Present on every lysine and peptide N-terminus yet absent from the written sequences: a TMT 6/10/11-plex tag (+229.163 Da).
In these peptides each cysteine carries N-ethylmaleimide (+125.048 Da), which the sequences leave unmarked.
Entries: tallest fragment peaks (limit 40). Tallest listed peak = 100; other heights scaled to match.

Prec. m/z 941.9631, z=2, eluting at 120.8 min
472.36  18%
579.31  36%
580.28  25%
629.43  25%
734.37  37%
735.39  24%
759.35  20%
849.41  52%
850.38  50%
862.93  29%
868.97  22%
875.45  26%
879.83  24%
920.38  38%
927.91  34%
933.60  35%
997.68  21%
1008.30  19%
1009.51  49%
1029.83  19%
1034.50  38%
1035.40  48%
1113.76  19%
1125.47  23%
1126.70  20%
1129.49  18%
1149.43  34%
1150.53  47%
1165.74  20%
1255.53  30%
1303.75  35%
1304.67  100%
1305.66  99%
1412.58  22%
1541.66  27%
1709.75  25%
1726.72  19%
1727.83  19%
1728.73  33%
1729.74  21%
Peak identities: 629.43 is y4, 1034.50 is y7, 1149.43 is y8, 472.36 is b2, 734.37 is b4, 849.41 is b5, 1125.47 is b7
Hits:
1) IEFDDFEECLLR (0.90)
Mods: only the fixed ones
Chemical formula: C82[13C]4H128N17[15N]O27S
Precursor mass error: +5.0 ppm
Matched intensity: 17%
Cleavages seen: 5 of 11
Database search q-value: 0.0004
Species: Mus musculus

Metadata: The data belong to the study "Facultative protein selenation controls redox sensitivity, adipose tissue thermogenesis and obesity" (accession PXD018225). Taxon: Mus musculus. Digestion: trypsin. Instrument: LTQ Orbitrap Velos; fragmentation: CID. Fragment m/z values are accurate only to about 0.5.